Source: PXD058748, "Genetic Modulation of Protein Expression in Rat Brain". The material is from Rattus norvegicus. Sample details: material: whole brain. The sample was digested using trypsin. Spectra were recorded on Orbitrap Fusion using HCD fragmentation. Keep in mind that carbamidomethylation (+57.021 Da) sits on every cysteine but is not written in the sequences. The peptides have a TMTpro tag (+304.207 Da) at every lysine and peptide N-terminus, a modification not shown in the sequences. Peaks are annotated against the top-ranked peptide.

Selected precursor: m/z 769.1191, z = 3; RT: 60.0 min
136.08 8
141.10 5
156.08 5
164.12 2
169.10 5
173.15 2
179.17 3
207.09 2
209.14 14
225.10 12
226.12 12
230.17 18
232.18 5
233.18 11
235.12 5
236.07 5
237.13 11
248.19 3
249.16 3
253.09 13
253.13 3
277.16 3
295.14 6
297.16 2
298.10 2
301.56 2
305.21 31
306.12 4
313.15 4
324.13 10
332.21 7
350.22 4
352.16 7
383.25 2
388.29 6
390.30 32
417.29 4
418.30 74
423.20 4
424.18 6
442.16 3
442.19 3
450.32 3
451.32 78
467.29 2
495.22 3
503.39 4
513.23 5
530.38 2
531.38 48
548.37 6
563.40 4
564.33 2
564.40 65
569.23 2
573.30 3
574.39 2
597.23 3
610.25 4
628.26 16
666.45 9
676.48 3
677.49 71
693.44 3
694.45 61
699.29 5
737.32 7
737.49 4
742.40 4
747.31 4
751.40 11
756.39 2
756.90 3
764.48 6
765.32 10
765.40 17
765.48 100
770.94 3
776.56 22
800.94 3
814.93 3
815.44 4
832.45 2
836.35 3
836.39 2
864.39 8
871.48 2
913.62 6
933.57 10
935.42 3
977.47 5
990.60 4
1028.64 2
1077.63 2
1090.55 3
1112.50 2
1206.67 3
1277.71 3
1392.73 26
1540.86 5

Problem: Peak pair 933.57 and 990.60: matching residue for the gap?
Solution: It works out to 57.03, which fits glycine (G) (residue mass 57.02).

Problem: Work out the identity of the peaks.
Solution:
- 451.32: y1 +K
- 564.40: y2 +L
- 677.49: y3 +I
- 776.56: y4 +V
- 913.62: y5 +H
- 1028.64: y6 +D
- 1540.86: y12
- 770.94: y12^2
- 418.30: b1 +I
- 531.38: b2 +L
- 694.45: b3 +Y
- 765.48: b4 +A
- 933.57: b6 +PA
- 990.60: b7 +G
- 1077.63: b8 +S
- 1206.67: b9 +E
- 1277.71: b10 +A
- 1392.73: b11 +D
- 765.40: b12^2 +H
- 814.93: b13^2 +V
- 871.48: b14^2 +I
- 756.39: b12-H2O^2
- 390.30: a1
- 503.39: a2
- 666.45: a3
- 737.49: a4
- 141.10: int(AP-CO)
- 169.10: int(AP)
- 209.14: int(HV-CO)
- 225.10: int(DH-CO)
- 226.12: int(PAG)
- 237.13: int(HV)
- 249.16: int(LY-CO)
- 253.09: int(DH)
- 277.16: int(LY)
- 297.16: int(APAG)
- 313.15: int(PAGS)
- 324.13: int(ADH)
- 350.22: int(HVI)
- 352.16: int(DHV)
- 423.20: int(ADHV)
- 442.19: int(PAGSE)
- 513.23: int(PAGSEA)
- 136.08: Y immonium
- 305.21: intact tag
- 756.90: b12-H2O^2 isotope
- 815.44: b13^2 isotope

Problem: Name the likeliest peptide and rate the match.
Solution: ILYAPAGSEADHVILK (99%)